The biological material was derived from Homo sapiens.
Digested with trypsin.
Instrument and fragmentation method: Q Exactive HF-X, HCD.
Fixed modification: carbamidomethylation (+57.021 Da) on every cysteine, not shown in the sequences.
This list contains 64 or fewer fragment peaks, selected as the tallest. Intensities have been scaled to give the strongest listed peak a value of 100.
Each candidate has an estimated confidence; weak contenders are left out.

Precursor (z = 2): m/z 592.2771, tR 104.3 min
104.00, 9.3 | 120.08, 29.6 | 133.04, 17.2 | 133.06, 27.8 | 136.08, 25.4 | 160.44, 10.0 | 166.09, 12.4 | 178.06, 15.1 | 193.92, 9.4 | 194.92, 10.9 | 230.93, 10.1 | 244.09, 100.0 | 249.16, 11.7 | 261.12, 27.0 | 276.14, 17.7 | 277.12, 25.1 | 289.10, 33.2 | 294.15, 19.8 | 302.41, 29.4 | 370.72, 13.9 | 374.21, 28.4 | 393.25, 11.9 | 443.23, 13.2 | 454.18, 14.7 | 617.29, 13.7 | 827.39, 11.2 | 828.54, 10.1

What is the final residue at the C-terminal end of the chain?
It is phenylalanine (F).

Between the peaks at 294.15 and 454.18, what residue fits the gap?
Spacing 160.03 -> cysteine (C) with carbamidomethylation, residue mass 160.03.

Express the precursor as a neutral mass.
1182.540 Da, i.e. (m/z − 1.00728) × 2.

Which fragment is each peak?
244.09 b(2)
289.10 int CQ
120.08 immonium F
374.21 int LPY
261.12 int PY
136.08 immonium Y
277.12 y(2)-NH3
294.15 y(2)
276.14 y(2)-H2O
133.04 immonium C(cam)
454.18 y(3)
617.29 b(5)
166.09 y(1)
827.39 y(6)

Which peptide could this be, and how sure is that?
DQLPYICQF (confidence 99%)

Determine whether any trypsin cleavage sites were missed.
No missed sites.

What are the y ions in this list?
y1, y2, y3 and y6.

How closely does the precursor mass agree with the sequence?
The m/z should be 592.2762 in theory, so the error is +1.4 ppm.

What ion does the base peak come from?
What appears at m/z 244.09 is b(2), namely the first 2 residues (DQ), charge 1+.